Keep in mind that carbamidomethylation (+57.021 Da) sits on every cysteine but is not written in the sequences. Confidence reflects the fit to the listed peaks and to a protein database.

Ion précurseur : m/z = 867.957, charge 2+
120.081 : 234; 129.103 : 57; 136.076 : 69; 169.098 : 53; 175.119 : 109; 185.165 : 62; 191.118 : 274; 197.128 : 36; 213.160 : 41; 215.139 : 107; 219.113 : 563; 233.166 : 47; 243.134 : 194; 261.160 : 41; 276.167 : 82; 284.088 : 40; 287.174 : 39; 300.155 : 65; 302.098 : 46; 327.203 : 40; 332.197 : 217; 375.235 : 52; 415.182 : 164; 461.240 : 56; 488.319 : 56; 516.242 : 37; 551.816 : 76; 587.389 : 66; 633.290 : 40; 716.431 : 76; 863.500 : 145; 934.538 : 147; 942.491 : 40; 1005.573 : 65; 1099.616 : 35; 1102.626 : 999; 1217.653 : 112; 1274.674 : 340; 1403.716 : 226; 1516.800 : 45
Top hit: AFLEGDPAAFEVLVTR 0.99
PTMs: none | Formula: C80H123N19O24 | Calculated monoisotopic mass: 1733.8988 Da | Cleavages seen: 14 of 15 | Precursor neutral mass: 1733.899 Da | Residues the ladder does not order: A1-F2
Explained peaks:
120.08  imm F
169.10  int. PA
175.12  y1
185.17  int. VL-CO
191.12  a2
213.16  int. VL
215.14  int. LE-CO
219.11  b2
233.17  int. FL-CO
243.13  int. LE
261.16  int. FL
276.17  y2
284.09  int. EGD-H2O
300.16  int. LEG
302.10  int. EGD
332.20  b3
375.24  y3
415.18  int. LEGD
461.24  b4
488.32  y4
516.24  int. PAAFE
551.82  y10^2
587.39  y5
633.29  b6
716.43  y6
863.50  y7
934.54  y8
1005.57  y9
1102.63  y10
1217.65  y11
1274.67  y12
1403.72  y13
1516.80  y14

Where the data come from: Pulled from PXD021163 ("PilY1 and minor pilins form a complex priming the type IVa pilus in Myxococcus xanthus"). Sample source (organism): Myxococcus xanthus DK 1622. Conditions of this sample: strain: DK1622 derivative. The digest was prepared with trypsin. The data come from Q Exactive.